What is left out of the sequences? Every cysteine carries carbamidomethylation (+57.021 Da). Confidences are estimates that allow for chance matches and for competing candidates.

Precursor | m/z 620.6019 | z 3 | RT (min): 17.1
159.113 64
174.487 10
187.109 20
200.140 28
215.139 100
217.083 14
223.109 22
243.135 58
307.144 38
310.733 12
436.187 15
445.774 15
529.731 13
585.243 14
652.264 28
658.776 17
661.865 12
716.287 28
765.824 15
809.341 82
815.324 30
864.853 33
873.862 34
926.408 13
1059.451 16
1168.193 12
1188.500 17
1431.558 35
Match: IESVDEEDKYSEECK
Assignment confidence: secure, 99%
Mods: only the fixed ones | Mass error: +3.2 ppm | Explained intensity: 82% | Bond coverage: 10 of 14 | Stretches of unproven order: D8-K9, S11-E12, C14-K15
Fragment ions:
* 159.113 = internal-SV-CO
* 187.109 = internal-SV
* 215.139 = a2
* 217.083 = internal-ES
* 243.135 = b2
* 307.144 = y2
* 436.187 = y3
* 529.731 = y8++
* 585.243 = y9-H2O++
* 652.264 = y5
* 658.776 = y10++
* 716.287 = y11++
* 765.824 = y12++
* 809.341 = y13++
* 815.324 = y6
* 864.853 = y14-H2O++
* 873.862 = y14++
* 926.408 = y7-NH3
* 1431.558 = y11

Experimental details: Sample conditions: organism: Plasmodium falciparum; strain: NF54; extract: streptavidin pull-down of biotinylated proteins; method: nanoLC-MS/MS Orbitrap Exploris 480 DDA positive mode. The enzyme used for digestion was trypsin. Precursor fragmentation: HCD.